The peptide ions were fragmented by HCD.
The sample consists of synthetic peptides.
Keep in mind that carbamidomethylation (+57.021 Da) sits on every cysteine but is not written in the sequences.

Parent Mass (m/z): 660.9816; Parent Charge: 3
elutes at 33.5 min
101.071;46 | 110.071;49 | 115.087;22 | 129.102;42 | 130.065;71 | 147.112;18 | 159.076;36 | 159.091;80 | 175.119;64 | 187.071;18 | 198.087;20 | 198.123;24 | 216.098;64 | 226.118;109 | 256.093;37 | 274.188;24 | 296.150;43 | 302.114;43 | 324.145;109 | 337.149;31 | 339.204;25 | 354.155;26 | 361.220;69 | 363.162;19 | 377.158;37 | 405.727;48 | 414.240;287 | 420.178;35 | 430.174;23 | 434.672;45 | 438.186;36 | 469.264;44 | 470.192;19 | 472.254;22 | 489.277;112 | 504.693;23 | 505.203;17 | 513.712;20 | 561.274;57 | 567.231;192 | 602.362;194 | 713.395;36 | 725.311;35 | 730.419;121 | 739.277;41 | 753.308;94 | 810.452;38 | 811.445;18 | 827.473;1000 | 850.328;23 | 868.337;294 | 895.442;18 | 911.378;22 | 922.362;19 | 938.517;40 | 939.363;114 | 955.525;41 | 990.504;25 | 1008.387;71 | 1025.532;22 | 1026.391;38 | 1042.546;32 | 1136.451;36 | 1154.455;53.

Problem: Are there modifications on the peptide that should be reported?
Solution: Modifications to report: none.

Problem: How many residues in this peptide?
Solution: 16 amino acid residues.

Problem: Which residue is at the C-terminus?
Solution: Arginine, written R.

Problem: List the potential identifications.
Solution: HWNEWDASQPQLQSVR
Assignment confidence: confident

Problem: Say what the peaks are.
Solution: 101.071 -> Imm-Q; 110.071 -> Imm-H; 159.076 -> internal AS; 159.091 -> Imm-W; 175.119 -> y(1); 187.071 -> internal DA; 198.087 -> internal SQ-18; 198.123 -> internal QP-28; 216.098 -> internal SQ; 226.118 -> internal QP; 274.188 -> y(2); 296.150 -> a(2); 302.114 -> internal WD; 324.145 -> b(2); 339.204 -> internal PQL; 361.220 -> y(3); 377.158 -> b(5)^2; 405.727 -> y(7)-17^2; 414.240 -> y(7)^2; 420.178 -> b(3)-18; 430.174 -> internal WNE; 434.672 -> b(6)^2; 438.186 -> b(3); 469.264 -> y(8)-18^2; 470.192 -> b(7)^2; 472.254 -> y(4)-17; 489.277 -> y(4); 513.712 -> b(8)^2; 567.231 -> b(4); 602.362 -> y(5); 713.395 -> y(6)-17; 725.311 -> a(5); 730.419 -> y(6); 753.308 -> b(5); 810.452 -> y(7)-17; 827.473 -> y(7); 850.328 -> b(6)-18; 868.337 -> b(6); 911.378 -> a(7); 939.363 -> b(7); 955.525 -> y(8); 1008.387 -> b(8)-18; 1025.532 -> y(9)-17; 1136.451 -> b(9)-18; 1154.455 -> b(9)

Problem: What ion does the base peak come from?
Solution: The peak at m/z 827.473 comes from y(7), that is, the last 7 residues (PQLQSVR), charge 1+.